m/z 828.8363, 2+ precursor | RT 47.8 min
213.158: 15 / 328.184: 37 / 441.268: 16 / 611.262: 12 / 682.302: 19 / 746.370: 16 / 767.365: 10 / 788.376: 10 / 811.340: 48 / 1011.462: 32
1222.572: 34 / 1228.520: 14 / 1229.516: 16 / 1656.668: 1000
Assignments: 611.262 = y4, 682.302 = y5, 811.340 = y6, 1011.462 = y8, 1228.520 = y10, 1656.668 = parent, 1229.516 = y10 13C
Proposed sequence: DDTPGC[+57.0215]TVEAC[+57.0215]EFR 0.90
Modifications: carbamidomethylation on C6 and carbamidomethylation on C11
Formula: C66H101N19O27S2
Calculated mass: 1655.6556 Da
Cleavages seen: 5 of 13
Order taken from the database: D1-P4, G5-C6, T7-V8, C11-R14

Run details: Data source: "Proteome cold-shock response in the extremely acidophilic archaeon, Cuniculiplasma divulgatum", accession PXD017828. Sample organism: Cuniculiplasma divulgatum. Conditions of this sample: strain: S5 (JCM 30642T); material: cells; medium: modified DSMZ medium 88. The peptides come from proteins digested with trypsin.